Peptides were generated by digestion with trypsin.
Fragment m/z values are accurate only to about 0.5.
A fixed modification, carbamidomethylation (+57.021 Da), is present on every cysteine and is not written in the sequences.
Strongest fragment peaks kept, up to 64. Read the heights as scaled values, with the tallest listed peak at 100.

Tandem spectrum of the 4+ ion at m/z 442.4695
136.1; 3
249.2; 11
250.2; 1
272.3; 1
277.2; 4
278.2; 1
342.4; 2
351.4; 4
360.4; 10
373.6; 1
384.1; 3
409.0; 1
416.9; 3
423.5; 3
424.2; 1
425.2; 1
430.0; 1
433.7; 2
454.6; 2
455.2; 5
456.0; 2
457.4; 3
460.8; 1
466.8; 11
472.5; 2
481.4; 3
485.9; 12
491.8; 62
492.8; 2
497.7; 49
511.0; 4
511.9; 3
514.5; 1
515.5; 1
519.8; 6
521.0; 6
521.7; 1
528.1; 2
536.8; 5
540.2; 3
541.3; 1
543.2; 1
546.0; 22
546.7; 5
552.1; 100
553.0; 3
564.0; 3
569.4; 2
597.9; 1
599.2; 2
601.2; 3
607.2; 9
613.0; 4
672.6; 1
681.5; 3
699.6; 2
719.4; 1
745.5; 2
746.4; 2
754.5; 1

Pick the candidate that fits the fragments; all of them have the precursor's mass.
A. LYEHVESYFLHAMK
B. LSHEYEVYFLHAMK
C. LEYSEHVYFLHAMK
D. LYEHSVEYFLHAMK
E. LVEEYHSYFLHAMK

D
For the b and y ions, the match counts are 20 for A, 15 for B, 17 for C, 22 for D and 14 for E.

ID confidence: confident
Fragment matches:
immonium Y 136.1
a2 249.2
b2 277.2
y12^3 or b12^3 497.7
y8^2 519.8
y13-18^3 546.0
y13^3 552.1
y9^2 569.4
y5 599.2
y10^2 613.0
y11^2 681.5
b12^2 745.5